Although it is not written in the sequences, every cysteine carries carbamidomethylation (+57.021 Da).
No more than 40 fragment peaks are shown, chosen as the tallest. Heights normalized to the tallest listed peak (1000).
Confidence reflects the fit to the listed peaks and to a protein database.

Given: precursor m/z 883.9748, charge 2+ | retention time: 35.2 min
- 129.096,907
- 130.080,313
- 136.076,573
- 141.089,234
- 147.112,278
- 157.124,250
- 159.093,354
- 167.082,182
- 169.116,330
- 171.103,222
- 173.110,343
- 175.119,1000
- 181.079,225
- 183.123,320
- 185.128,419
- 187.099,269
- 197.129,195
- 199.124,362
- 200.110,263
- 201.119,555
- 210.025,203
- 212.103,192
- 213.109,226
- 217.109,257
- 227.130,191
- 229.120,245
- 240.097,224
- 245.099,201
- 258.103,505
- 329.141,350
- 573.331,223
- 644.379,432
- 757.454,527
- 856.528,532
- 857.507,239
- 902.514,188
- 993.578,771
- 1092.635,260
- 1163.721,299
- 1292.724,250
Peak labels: y1 175.119; b4-18 329.141; y5 573.331; y6 644.379; y7 757.454; y8 856.528; y9 993.578; y10 1092.635; y12 1292.724
Possible peptides:
- SSTAQEAVHVIAGLLDR, 99%
Error: +1.6 ppm
Intensity explained: 31%
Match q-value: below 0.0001
Source protein: Secernin-2 (Scrn2, Q8VCA8)

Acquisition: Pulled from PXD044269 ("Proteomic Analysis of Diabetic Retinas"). Organism of origin: Mus musculus. Recorded for this sample: strain: C57BL/6J; material: retina; extract: global proteome (no glycan enrichment). For digestion, trypsin was used. Instrument for these spectra: LTQ Orbitrap Velos.